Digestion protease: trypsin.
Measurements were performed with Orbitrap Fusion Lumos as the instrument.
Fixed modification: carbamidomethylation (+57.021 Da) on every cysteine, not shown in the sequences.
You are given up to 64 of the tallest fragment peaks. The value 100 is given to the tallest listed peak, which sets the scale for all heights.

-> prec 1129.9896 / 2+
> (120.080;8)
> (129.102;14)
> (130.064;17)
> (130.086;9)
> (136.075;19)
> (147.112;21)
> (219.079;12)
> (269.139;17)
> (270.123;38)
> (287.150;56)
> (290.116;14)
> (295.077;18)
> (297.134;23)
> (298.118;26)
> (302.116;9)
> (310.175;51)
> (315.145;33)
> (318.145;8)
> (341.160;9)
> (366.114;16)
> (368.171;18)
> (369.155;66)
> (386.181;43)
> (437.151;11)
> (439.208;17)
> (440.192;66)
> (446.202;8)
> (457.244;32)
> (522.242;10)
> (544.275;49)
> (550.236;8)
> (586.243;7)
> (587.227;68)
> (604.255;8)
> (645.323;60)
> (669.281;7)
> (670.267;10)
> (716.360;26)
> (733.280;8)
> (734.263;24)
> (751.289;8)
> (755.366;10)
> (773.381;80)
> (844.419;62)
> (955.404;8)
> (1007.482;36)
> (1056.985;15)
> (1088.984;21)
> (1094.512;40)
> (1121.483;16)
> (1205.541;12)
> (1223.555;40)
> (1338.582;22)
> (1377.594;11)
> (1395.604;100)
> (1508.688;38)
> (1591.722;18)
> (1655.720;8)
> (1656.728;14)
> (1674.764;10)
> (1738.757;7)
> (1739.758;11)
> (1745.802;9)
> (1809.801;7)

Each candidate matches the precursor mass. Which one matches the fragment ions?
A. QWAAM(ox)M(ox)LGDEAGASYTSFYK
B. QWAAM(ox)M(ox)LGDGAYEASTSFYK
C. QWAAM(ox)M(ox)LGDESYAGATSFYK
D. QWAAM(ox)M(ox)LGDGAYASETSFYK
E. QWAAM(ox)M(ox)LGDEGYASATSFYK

Select C (QWAAM(ox)M(ox)LGDESYAGATSFYK). The b and y ions that match come to 15 for A, 14 for B, 19 for C, 14 for D and 16 for E.

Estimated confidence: high
Explained peaks:
* 147.11 = y_1
* 310.18 = y_2
* 457.24 = y_3
* 544.28 = y_4
* 645.32 = y_5
* 716.36 = y_6
* 773.38 = y_7
* 844.42 = y_8
* 1007.48 = y_9
* 1094.51 = y_10
* 1223.56 = y_11
* 1338.58 = y_12
* 1395.60 = y_13
* 1508.69 = y_14
* 1655.72 = y_15
* 315.15 = b_2
* 386.18 = b_3
* 604.26 = b_5
* 751.29 = b_6
* 129.10 = y_1-H2O
* 130.09 = y_1-NH3
* 755.37 = y_7-H2O
* 1205.54 = y_11-H2O
* 1377.59 = y_13-H2O
* 1591.72 = y_15-CH4SO
* 1738.76 = y_16-CH4SO
* 1809.80 = y_17-CH4SO
* 297.13 = b_2-H2O
* 298.12 = b_2-NH3
* 368.17 = b_3-H2O
* 369.16 = b_3-NH3
* 439.21 = b_4-H2O
* 440.19 = b_4-NH3
* 586.24 = b_5-H2O
* 587.23 = b_5-NH3
* 733.28 = b_6-H2O
* 734.26 = b_6-NH3
* 287.15 = a_2
* 1121.48 = precursor-NH3^2+
* 219.08 = internal AM(ox)
* 290.12 = internal AAM(ox)
* 295.08 = internal M(ox)M(ox)
* 318.15 = internal M(ox)LG
* 366.11 = internal AM(ox)M(ox)
* 437.15 = internal AAM(ox)M(ox)
* 120.08 = immonium F
* 136.08 = immonium Y
* 1656.73 = y_15 isotope
* 1739.76 = y_16-CH4SO isotope